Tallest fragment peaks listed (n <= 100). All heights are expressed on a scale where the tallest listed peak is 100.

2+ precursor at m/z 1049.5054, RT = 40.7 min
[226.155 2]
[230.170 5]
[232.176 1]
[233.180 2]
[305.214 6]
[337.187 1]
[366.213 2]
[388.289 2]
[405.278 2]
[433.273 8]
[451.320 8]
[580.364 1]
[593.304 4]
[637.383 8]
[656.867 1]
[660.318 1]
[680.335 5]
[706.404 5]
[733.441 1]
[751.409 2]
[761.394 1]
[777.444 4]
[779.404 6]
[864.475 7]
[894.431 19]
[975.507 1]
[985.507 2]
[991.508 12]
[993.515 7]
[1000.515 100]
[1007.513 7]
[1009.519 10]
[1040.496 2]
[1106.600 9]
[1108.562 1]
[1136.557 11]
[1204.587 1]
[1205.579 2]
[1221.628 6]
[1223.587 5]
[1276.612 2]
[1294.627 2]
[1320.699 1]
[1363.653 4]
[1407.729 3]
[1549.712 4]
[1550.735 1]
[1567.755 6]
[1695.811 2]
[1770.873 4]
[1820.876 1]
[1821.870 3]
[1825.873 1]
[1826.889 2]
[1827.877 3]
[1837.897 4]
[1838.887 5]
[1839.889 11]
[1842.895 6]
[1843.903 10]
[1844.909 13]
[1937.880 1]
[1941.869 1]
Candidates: {"(+304.21)-QC(+57.02)SVDLESAS(+79.97)GEK(+304.21)": "99%"}
Modifications: a TMTpro tag on the N-terminus, carbamidomethylation on C2, phosphorylation on S10 and a TMTpro tag on K13 | Chemical formula: C71[13C]14H143N18[15N]4O34PS | Precursor mass error: +0.8 ppm | Explained intensity: 70% | Backbone bonds with an ion: 12 of 12 | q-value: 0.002 | Precursor neutral mass: 2096.996 Da | Cleavage: one end was not made by the enzyme
Explained peaks: [(305.214, "intact tag"), (405.278, "a1"), (433.273, "b1"), (451.320, "y1"), (580.364, "y2"), (593.304, "b2"), (637.383, "y3"), (680.335, "b3"), (706.404, "y4-H3PO4"), (751.409, "a4"), (761.394, "b4-H2O"), (777.444, "y5-H3PO4"), (779.404, "b4"), (864.475, "y6-H3PO4"), (894.431, "b5"), (993.515, "y7-H3PO4"), (1000.515, "parent-H3PO4²⁺"), (1007.513, "b6"), (1040.496, "parent-H2O²⁺"), (1106.600, "y8-H3PO4"), (1108.562, "a7"), (1136.557, "b7"), (1204.587, "y8"), (1205.579, "b8-H2O"), (1221.628, "y9-H3PO4"), (1223.587, "b8"), (1276.612, "b9-H2O"), (1294.627, "b9"), (1320.699, "y10-H3PO4"), (1363.653, "b10-H3PO4"), (1407.729, "y11-H3PO4"), (1549.712, "b12-H3PO4"), (1567.755, "y12-H3PO4")]

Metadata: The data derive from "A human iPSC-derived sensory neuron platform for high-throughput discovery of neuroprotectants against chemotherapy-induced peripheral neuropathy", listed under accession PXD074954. The origin of the sample is Homo sapiens. Recorded for this sample: run type: fraction series; extract: Fe-NTA phosphopeptide enrichment; fraction: 11. The digest was prepared with trypsin. Recorded with HCD fragmentation (instrument: Orbitrap Ascend).